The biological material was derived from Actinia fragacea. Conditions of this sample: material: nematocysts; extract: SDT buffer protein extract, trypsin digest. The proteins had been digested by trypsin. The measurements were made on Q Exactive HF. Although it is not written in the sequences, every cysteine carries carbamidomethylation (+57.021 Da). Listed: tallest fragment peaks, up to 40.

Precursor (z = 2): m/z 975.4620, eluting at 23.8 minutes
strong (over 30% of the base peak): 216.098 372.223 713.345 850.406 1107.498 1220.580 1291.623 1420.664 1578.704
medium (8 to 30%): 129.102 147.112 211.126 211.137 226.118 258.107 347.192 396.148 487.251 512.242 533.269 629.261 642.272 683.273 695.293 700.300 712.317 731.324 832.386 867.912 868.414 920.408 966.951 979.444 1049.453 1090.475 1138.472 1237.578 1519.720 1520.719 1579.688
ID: TNAGSVEAIQEHPEDPQK [confident]
Modifications: none
Molecular formula: C81H128N24O32
Precursor error: -1.6 ppm
Matched intensity: 75%
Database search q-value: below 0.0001
Protein match: Lethal(2) giant larvae protein homolog 1-like isoform X1 (LOC116296285, A0A6P8I5D4)
Residues: 185-202
Neutral mass: 1948.909 Da
Marked peaks: 129.10 = y1-18, 147.11 = y1, 216.10 = b2, 226.12 = internal PQ, 258.11 = internal QE, 372.22 = y3, 487.25 = y4, 512.24 = b6-18, 642.27 = b7-17, 712.32 = b8-18, 713.35 = y6, 832.39 = y15(2+), 850.41 = y7, 867.91 = y16(2+), 966.95 = prec-17(2+), 979.44 = y8, 1090.48 = y9-17, 1107.50 = y9, 1220.58 = y10, 1237.58 = b12, 1291.62 = y11, 1420.66 = y12, 1519.72 = y13, 1520.72 = y13 iso1, 1578.70 = b15